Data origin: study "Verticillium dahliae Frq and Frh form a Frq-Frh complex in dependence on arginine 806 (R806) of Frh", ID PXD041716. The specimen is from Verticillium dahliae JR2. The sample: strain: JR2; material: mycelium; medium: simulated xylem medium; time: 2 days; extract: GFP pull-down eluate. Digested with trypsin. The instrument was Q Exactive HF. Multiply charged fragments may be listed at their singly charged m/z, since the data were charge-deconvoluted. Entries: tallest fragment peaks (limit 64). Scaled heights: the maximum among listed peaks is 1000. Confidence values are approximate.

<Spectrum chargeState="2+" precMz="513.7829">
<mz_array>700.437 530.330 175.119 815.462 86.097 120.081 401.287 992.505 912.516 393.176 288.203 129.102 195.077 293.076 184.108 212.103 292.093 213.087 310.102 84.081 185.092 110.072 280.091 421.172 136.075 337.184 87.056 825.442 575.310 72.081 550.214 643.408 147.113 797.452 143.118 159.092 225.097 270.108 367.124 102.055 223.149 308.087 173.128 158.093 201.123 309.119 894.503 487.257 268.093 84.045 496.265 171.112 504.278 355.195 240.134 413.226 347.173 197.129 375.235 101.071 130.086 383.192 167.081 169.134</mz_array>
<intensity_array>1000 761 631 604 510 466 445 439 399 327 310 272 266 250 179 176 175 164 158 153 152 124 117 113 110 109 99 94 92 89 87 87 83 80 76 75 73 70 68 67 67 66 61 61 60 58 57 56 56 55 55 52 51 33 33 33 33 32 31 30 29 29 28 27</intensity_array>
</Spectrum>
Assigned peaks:
175.119 → y1
288.203 → y2
401.287 → y3
530.330 → y4
643.408 → y5
700.437 → y6
815.462 → y7
912.516 → y8
212.103 → b2
158.093 → y1-17
797.452 → y7-18
894.503 → y8-18
195.077 → b2-17
309.119 → b3-18
310.102 → b3-17
367.124 → b4-17
87.056 → a1
184.108 → a2
143.118 → GL-28 internal
171.112 → GL internal
185.092 → PD-28 internal
213.087 → PD internal
270.108 → PDG internal
383.192 → PDGL internal
84.045 → Imm-E-18
86.097 → Imm-L/I
102.055 → Imm-E
Candidate sequences: {"NPDGLELLR": "near certain"}
Calculated monoisotopic mass: 1025.5506 Da; Share of listed intensity explained: 62%; Cleavages seen: 8 of 8; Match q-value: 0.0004; Precursor neutral mass: 1025.551 Da; Order not shown by the fragments: none